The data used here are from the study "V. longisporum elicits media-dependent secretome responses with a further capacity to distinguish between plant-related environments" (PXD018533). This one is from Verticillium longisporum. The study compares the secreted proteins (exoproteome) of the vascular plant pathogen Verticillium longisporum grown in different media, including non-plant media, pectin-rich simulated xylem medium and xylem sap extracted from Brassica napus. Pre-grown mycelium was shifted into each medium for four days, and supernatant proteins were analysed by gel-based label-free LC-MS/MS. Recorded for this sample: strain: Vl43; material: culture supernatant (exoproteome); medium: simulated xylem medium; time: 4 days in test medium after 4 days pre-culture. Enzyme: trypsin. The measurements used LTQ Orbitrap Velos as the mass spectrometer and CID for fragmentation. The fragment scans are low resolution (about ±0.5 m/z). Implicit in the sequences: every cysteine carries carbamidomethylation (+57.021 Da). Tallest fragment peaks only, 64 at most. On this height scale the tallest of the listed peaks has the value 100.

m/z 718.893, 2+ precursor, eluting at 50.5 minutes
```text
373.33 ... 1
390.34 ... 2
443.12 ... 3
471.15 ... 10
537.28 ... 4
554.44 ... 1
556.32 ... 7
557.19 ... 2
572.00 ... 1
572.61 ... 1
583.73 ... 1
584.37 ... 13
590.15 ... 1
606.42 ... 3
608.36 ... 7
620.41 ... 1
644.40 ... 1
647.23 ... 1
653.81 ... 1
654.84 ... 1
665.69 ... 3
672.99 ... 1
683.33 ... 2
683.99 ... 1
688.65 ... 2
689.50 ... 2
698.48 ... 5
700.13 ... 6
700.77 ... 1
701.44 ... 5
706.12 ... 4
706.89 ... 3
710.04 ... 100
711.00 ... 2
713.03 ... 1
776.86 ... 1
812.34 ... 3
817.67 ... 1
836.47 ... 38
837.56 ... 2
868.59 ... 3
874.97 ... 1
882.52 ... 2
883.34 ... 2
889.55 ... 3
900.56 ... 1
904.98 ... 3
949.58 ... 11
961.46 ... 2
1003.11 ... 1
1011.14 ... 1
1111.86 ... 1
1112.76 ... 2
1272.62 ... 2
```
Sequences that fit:
1. QPVYIDLANYIK 99%
Modified residues: none
Elemental formula: C68H105N15O19
Monoisotopic mass: 1435.7711 Da
Intensity explained: 70%
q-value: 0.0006
Precursor neutral mass: 1435.771 Da
Assignments: y4 at 537.28, y5 at 608.36, y7 at 836.47, y8 at 949.58, y9 at 1112.76, y10++ at 606.42, b4-NH3 at 471.15, b5-NH3 at 584.37, b6-H2O at 698.48, b7-NH3 at 812.34, b8-H2O at 882.52, precursor-H2O++ at 710.04, y7 M+1 at 837.56